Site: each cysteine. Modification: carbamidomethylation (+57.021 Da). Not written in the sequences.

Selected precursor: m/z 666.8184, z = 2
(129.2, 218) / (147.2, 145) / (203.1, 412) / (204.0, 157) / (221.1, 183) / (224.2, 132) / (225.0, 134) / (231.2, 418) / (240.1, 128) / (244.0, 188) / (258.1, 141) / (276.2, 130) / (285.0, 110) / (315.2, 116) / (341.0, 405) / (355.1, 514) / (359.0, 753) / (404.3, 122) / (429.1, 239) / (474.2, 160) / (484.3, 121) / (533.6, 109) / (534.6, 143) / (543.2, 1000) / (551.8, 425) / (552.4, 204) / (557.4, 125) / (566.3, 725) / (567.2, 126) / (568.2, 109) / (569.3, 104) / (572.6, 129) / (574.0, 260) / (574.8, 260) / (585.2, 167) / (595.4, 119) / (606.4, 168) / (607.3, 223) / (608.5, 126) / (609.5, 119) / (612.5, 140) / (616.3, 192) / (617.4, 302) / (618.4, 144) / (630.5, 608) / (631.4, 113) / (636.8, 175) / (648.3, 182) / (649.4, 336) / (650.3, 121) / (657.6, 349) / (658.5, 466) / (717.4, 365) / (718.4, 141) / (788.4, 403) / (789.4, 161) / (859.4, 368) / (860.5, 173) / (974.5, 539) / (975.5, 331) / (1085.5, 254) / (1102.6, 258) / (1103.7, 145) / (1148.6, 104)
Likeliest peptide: TEQDAASPEKEK 99%
Calculated monoisotopic mass: 1331.6205 Da
Precursor mass error: +1.3 ppm
Matched intensity: 45%
Cleavages seen: 9 of 11
Taxon: Homo sapiens
Observed mass: 1331.622 Da
Order not fixed by the main ion series: T1-E2, P8-E9
Ion assignments:
b3+ or y6++: 359.0
y5+: 630.5
y9+: 974.5
y10++: 551.8
b2+: 231.2
a2+: 203.1
y7+: 788.4
y8+: 859.4
y6+: 717.4
precursor-H2O++: 657.6
y9+ isotope: 975.5
y10+: 1102.6
y10-NH3+: 1085.5
y1-H2O+: 129.2
b6+ or y11++: 616.3
y8+ isotope: 860.5
y7+ isotope: 789.4
b4+: 474.2
y10+ isotope: 1103.7
y1+: 147.2
y6+ isotope: 718.4
y2+: 276.2
y3+: 404.3
y5+ isotope: 631.4

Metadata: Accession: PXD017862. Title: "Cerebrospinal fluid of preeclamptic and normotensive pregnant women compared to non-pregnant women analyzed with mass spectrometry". The specimen is from Homo sapiens. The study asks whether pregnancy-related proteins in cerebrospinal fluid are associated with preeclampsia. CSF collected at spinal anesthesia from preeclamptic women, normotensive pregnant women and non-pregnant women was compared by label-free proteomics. Sample details: material: cerebrospinal fluid; clinical group: non-pregnant. Digestion protease: trypsin. Spectra were acquired by HCD fragmentation; the instrument was Orbitrap Fusion Lumos. Expect fragment mass errors of up to 0.5 m/z.